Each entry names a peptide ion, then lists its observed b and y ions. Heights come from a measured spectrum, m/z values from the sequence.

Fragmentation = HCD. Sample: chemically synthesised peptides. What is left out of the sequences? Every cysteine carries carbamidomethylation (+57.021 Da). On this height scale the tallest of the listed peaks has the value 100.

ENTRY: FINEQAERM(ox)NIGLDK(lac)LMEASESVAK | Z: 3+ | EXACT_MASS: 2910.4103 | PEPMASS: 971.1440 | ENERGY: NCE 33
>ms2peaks
147.1128 97 "y1"
218.1499 97 "y2"
261.1598 16 "b2"
375.2027 16 "b3"
504.2453 30 "b4"
632.3038 8 "b5"
703.3409 30 "b6"
832.3835 100 "b7"
$$$$

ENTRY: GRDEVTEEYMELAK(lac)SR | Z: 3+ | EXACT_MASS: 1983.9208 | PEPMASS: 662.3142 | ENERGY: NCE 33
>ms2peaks
175.1190 100 "y1"
262.1510 23 "y2"
279.1375 24 "b5++"
462.2671 33 "y3"
533.3042 58 "y4"
646.3882 46 "y5"
775.4308 60 "y6"
906.4713 27 "y7"
916.4007 59 "b8"
1079.4640 35 "b9"
$$$$

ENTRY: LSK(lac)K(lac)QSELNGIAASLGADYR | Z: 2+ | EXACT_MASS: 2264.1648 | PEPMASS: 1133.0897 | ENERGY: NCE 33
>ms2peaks
175.1190 100 "y1"
201.1234 25 "b2"
338.1823 41 "y2"
401.2395 15 "b3"
524.2463 11 "y4"
781.3839 14 "y7"
852.4210 10 "y8"
923.4581 31 "y9"
1036.5422 15 "y10"
1093.5636 20 "y11"
1207.6066 16 "y12"
1320.6907 19 "y13"
1536.7653 18 "y15"
$$$$

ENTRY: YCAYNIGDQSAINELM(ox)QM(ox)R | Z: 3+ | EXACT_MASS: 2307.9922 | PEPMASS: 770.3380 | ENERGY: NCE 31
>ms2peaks
175.1190 100 "y1"
322.1544 29 "y2"
450.2129 29 "y3"
477.2126 30 "y7++"
569.2732 5 "y9++"
597.2484 50 "y4"
710.3324 43 "y5"
734.3320 10 "y12++"
819.3847 23 "y14++"
839.3750 80 "y6"
842.3502 59 "b7"
876.4062 22 "y15++"
953.4179 77 "y7"
957.3771 8 "b8"
957.9379 9 "y16++"
993.4564 5 "y17++"
1066.5020 36 "y8"
1137.5391 14 "y9"
$$$$

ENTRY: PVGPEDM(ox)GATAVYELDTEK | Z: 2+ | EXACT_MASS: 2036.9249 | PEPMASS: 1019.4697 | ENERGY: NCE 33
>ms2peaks
147.1128 49 "y1"
197.1284 39 "b2"
254.1499 30 "b3"
276.1554 28 "y2"
351.2027 12 "b4"
377.2031 66 "y3"
480.2453 29 "b5"
492.2300 45 "y4"
595.2722 27 "b6"
605.3141 56 "y5"
734.3567 47 "y6"
892.8984 12 "y16++"
897.4200 100 "y7"
996.4884 43 "y8"
1042.4509 22 "b11"
1067.5255 43 "y9"
1141.5194 27 "b12"
1168.5732 61 "y10"
1239.6104 18 "y11"
1296.6318 68 "y12"
1558.6941 14 "y14"
$$$$

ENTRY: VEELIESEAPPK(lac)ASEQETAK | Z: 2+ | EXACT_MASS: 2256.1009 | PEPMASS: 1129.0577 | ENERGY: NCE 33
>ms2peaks
229.1183 14 "b2"
358.1609 21 "b3"
471.2449 16 "b4"
584.3290 7 "b5"
629.3197 6 "y11++"
792.3734 8 "y7"
863.4105 12 "y8"
1160.5793 10 "y10"
1257.6321 100 "y11"
1328.6692 12 "y12"
1544.7439 8 "y14"
1673.7865 6 "y15"
$$$$

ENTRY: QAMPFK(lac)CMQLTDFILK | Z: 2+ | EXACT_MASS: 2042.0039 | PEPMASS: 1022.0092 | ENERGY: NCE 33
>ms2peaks
147.1128 100 "y1"
200.1030 96 "b2"
260.1969 64 "y2"
331.1435 89 "b3"
373.2809 14 "y3"
520.3494 32 "y4"
575.2646 5 "b5"
635.3763 20 "y5"
736.4240 28 "y6"
775.3807 8 "b6"
849.5081 34 "y7"
977.5666 22 "y8"
1066.4519 5 "b8"
1108.6071 45 "y9"
$$$$